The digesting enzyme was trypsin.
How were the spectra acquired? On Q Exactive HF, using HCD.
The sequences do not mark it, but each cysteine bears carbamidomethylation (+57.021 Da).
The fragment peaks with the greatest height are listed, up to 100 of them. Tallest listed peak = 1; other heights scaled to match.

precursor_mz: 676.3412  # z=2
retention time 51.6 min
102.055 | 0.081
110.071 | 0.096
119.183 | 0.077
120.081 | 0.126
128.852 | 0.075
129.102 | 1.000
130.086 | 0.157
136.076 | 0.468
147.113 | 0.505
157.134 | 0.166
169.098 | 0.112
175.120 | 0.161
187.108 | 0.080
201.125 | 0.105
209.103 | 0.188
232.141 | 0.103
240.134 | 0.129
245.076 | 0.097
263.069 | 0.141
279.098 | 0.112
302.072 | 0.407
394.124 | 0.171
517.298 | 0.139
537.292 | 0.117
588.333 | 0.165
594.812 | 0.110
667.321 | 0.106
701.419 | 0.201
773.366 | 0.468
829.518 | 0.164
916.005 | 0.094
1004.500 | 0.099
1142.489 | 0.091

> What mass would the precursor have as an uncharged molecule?
Mass (neutral) 1350.668 Da, computed as (m/z − 1.00728) × 2.

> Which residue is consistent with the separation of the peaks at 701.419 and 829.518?
A gap of 128.099 fits lysine (K), residue mass 128.095.

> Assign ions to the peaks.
{"102.055": "immonium E", "129.102": "y1-H2O", "130.086": "y1-NH3", "136.076": "immonium Y", "147.113": "y1", "279.098": "b2", "394.124": "b3", "517.298": "y4", "537.292": "y9^2", "588.333": "y5", "594.812": "y10^2", "701.419": "y6", "829.518": "y7"}

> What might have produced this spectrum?
1) YDDEKLAEQLK [0.99]

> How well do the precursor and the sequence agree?
By calculation the m/z is 676.3406, which means an error of +0.8 ppm.

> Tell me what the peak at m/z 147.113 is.
What appears at m/z 147.113 is y1, namely the last residue (K), charge 1+.

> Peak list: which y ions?
y1, y4, y5, y6, y7, y9 and y10.

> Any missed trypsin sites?
The chain stayed uncut after K5, which makes 1.